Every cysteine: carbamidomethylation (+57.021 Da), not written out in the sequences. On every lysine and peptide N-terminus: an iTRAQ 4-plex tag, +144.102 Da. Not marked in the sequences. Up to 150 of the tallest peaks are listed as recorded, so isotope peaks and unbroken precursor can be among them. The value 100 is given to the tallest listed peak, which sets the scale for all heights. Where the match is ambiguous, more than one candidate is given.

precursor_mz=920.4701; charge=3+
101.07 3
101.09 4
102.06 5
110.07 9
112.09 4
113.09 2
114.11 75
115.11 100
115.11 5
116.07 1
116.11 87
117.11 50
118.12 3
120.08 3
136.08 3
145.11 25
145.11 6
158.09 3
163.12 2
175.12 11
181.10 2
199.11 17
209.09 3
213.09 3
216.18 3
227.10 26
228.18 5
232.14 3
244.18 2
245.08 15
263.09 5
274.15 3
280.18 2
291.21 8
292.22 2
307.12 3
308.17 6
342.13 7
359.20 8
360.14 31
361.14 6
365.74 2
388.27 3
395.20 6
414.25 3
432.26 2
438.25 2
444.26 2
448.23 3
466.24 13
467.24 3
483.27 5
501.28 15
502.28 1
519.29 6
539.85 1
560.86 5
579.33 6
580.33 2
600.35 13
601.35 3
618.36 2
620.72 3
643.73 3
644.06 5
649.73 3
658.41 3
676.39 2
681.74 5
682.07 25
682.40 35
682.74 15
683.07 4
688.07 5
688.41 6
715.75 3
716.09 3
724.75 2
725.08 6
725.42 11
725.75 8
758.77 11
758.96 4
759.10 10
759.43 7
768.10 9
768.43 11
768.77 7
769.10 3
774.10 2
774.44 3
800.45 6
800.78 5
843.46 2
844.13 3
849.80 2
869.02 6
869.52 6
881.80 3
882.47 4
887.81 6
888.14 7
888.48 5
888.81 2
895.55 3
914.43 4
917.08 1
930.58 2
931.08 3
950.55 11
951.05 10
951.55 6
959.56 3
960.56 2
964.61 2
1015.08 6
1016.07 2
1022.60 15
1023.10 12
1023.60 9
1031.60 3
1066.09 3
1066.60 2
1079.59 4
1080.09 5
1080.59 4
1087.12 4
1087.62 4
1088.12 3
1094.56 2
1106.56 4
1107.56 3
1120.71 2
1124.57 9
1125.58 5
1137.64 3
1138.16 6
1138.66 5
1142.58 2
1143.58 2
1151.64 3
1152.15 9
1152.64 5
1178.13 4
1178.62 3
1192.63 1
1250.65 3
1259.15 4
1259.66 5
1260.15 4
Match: YSAILKRPGLEKAS[Phospho]DEEPED (prob. 0.99)
Modifications: phosphorylation on S14; Monoisotopic mass: 2758.3792 Da; Mass error: +3.4 ppm; Intensity explained: 49%; Bond coverage: 10 of 19; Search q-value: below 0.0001; Protein: DIS3-like exonuclease 2 (Dis3l2, Q8CI75); Protein positions: 851-870; Species: Mus musculus; Precursor neutral mass: 2758.388 Da
Peak annotations: y2 (263.09), y3 (360.14), b1 (308.17), b2 (395.20), b3 (466.24), b4 (579.33), b6 (964.61), b7 (1120.71), b7 2+ (560.86), b11 2+ (758.96), b13 2+ (930.58), y2-H2O (245.08), y3-H2O (342.13), b3-H2O (448.23), b15-H3PO4 2+ (1022.60), b16-H3PO4 2+ (1087.12), b17-H3PO4 2+ (1151.64), a1 (280.18), a3 (438.25), p-H3PO4 3+ (887.81), Imm-E (102.06), Imm-R-NH3 (112.09), Imm-Y (136.08), tag ion (145.11), tag reporter (114.11), tag reporter (115.11), tag reporter (115.11), tag reporter (116.11), tag reporter (117.11), tag reporter iso1 (118.12), y3 iso1 (361.14), b3 iso1 (467.24), b4 iso1 (580.33), p-H3PO4 3+ iso1 (888.14), p-H3PO4 3+ iso2 (888.48), p-H3PO4 3+ iso3 (888.81), b13 2+ iso1 (931.08), b15-H3PO4 2+ iso1 (1023.10), b15-H3PO4 2+ iso2 (1023.60), b16-H3PO4 2+ iso1 (1087.62), b16-H3PO4 2+ iso2 (1088.12)

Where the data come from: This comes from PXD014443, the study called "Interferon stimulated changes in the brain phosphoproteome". Derived from Mus musculus. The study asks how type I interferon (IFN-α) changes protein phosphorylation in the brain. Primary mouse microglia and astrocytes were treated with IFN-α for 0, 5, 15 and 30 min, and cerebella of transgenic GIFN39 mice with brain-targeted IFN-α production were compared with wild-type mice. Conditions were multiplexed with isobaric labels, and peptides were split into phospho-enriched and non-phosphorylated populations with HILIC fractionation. Sample details: material: primary astrocytes; extract: singly phosphorylated peptides; fraction: 2. The protein sample was treated with trypsin for digestion. Acquired on Q Exactive.